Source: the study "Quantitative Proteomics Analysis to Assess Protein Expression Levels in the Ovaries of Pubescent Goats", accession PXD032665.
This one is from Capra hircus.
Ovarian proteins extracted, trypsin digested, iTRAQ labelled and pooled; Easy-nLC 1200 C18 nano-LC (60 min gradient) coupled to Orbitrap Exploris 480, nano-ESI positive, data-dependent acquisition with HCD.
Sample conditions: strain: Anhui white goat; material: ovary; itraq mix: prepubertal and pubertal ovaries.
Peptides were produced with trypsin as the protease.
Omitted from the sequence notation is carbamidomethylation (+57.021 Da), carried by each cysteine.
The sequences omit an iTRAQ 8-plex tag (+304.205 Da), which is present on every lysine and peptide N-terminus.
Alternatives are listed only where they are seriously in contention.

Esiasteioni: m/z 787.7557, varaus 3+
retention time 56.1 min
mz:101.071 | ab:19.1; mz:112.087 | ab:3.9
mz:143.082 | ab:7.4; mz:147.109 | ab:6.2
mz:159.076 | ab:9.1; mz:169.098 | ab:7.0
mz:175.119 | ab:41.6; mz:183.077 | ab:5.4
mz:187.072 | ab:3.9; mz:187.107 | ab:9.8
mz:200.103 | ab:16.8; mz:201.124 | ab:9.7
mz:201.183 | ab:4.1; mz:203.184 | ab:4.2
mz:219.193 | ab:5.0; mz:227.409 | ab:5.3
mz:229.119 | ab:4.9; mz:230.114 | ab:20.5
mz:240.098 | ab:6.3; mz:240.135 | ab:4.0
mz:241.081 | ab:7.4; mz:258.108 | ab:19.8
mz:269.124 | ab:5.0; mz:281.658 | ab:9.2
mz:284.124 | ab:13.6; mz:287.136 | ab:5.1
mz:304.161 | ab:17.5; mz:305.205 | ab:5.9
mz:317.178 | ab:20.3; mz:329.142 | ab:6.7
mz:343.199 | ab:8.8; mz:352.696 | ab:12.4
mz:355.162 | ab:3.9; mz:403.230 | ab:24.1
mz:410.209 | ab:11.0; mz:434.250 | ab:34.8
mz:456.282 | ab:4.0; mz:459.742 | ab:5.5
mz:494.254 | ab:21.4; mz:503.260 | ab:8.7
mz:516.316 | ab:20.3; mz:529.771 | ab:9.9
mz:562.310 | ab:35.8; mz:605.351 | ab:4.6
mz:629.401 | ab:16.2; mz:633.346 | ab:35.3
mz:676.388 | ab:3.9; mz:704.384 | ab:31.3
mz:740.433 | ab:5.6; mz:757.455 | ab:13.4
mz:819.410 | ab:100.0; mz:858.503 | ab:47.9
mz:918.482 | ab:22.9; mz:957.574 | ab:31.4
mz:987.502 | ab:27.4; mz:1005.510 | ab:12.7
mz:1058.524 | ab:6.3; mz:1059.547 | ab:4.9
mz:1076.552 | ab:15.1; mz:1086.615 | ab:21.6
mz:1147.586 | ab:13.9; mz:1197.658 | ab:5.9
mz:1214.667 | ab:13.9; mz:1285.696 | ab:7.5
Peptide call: EQAADVSAAQEVTQLLVER
Reliability: firm, 99%
Mods: only the fixed ones | Formula: C93[13C]7H169N28[15N]O36 | Monoisotopic mass: 2360.2490 Da | Precursor error: -1.6 ppm | Matched intensity: 81% | Backbone bonds with an ion: 18 of 18 | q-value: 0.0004 | Residues whose order the peaks leave open: none
Fragment annotation: imm(Q) (101.07), imm(R-NH3) (112.09), AA internal (143.08), SA internal (159.08), VS-H2O internal (169.10), y1 (175.12), AD internal (187.07), VS internal (187.11), QA internal (200.10), VT internal (201.12), EV internal (229.12), TQ internal (230.11), QE-H2O internal (240.10), QE internal (258.11), y2-NH3 (287.14), y2 (304.16), TQL internal (343.20), y3 (403.23), b1 (434.25), TQLL internal (456.28), y4 (516.32), b2 (562.31), a3 (605.35), y5 (629.40), b3 (633.35), a4 (676.39), b4 (704.38), y6-NH3 (740.43), y6 (757.46), b5 (819.41), y7 (858.50), b6 (918.48), y8 (957.57), b7-H2O (987.50), b7 (1005.51), b8-H2O (1058.52), b8 (1076.55), y9 (1086.62), b9 (1147.59), y10-NH3 (1197.66), y10 (1214.67), y11 (1285.70)